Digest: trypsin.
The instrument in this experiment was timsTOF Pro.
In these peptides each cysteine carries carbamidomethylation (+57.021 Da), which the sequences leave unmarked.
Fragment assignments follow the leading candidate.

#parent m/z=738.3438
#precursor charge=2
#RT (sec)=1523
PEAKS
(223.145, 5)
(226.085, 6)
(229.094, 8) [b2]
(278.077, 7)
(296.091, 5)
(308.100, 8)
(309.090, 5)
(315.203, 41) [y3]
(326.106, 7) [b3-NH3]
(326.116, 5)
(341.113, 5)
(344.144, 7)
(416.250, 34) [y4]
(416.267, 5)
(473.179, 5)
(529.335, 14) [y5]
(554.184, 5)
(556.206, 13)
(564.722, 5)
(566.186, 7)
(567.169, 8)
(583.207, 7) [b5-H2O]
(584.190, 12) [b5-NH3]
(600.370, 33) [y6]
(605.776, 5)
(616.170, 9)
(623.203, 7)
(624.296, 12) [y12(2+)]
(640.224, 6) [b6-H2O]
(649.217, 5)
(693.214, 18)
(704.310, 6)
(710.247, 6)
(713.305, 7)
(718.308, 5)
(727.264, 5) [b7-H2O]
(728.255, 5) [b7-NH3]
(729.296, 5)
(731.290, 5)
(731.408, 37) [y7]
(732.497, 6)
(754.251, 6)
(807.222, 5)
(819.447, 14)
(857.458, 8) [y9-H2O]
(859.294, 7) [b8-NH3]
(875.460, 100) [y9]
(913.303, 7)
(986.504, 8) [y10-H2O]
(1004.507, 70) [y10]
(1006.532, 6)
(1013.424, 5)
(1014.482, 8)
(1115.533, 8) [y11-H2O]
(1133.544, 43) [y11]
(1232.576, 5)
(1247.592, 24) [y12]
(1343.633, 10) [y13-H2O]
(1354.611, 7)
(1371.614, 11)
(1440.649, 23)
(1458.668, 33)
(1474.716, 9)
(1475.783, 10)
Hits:
#1 NNNEEGSMALTPAK: 0.99
Elemental formula: C59H98N18O24S
Mass error: +0.6 ppm
Share of listed intensity explained: 60%
Order not shown by the fragments: G6-S7, P12-K14